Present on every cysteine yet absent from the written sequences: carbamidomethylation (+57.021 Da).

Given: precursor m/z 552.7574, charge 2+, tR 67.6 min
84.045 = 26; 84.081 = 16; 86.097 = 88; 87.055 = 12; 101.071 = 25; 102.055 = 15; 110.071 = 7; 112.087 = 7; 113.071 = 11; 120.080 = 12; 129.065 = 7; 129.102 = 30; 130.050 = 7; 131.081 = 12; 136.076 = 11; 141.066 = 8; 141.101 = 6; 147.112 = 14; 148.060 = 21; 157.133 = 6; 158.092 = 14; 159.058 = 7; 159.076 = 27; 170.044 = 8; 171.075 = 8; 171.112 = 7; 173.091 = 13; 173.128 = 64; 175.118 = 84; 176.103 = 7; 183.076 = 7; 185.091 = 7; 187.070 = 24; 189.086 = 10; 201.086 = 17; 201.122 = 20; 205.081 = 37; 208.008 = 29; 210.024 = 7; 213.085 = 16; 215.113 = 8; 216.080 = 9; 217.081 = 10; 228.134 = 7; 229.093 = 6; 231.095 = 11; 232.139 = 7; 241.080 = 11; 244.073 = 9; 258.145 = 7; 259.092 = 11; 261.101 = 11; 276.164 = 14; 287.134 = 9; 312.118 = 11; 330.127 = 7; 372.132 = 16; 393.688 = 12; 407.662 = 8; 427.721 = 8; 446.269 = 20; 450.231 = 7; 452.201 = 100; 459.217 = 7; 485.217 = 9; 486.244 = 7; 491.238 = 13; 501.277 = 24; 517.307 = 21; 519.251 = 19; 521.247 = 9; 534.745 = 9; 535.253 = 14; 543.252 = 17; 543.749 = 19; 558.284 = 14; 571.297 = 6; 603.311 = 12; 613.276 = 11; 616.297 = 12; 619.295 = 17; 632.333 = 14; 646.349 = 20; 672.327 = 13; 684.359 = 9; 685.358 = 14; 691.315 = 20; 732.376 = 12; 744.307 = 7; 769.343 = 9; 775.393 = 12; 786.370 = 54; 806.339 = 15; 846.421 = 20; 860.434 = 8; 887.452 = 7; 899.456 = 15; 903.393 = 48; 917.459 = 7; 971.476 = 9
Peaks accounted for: 84.045: imm. E-H2O, 86.097: imm. L/I, 102.055: a1, 112.087: imm. R-NH3, 158.092: y1-NH3, 175.118: y1, 231.095: a2, 241.080: b2-H2O, 259.092: b2, 276.164: y2, 312.118: b3-H2O, 330.127: b3, 446.269: y4, 517.307: y5, 543.749: p-H2O^2+, 646.349: y6, 775.393: y7, 846.421: y8
Interpretation: EEAEEAGITR
Certainty: 0.90
Precursor mass error: -8.4 ppm
Measured neutral mass: 1103.500 Da

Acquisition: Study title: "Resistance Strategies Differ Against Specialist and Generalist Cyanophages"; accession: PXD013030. Sample details: organism: Synechococcus; treatment: cyanophage infection. Proteolysis: trypsin. MS/MS on Q Exactive, fragmentation by HCD.